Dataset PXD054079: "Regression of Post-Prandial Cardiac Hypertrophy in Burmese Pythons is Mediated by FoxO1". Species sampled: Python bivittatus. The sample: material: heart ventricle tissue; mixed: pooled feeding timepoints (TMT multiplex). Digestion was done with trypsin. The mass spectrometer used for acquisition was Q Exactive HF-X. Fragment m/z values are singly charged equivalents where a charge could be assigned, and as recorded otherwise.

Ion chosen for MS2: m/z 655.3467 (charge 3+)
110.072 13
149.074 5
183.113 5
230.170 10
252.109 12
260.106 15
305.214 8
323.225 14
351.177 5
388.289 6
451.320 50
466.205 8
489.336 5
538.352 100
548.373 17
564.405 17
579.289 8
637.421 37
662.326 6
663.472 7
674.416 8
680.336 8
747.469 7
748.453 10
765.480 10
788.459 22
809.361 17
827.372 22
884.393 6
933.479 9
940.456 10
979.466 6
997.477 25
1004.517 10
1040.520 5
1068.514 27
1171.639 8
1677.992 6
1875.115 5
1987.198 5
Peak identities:
451.32 y1 +K[+304.2071]
538.35 y2 +S
637.42 y3 +V
765.48 y4 +Q
252.11 b3 +GGH
351.18 b4 +V
466.21 b5 +D
579.29 b6 +L
680.34 b7 +T
827.37 b8 +M[+15.9949]
940.46 b9 +L
997.48 b10 +G
1068.51 b11 +A
747.47 y4-18
748.45 y4-17
662.33 b7-18
809.36 b8-18
933.48 b10-64
979.47 b10-18
1004.52 b11-64
1040.52 a11
260.11 int MQ
110.07 immonium H
305.21 tag ion
Candidate: GGHVDLTM[+15.9949]LGAMQVSK[+304.2071] (99%)
Elemental formula: C77[13C]7H143N21[15N]2O26S2
Theoretical neutral mass: 1963.0192 Da
Share of listed intensity explained: 75%
Backbone bonds with an ion: 13 of 15
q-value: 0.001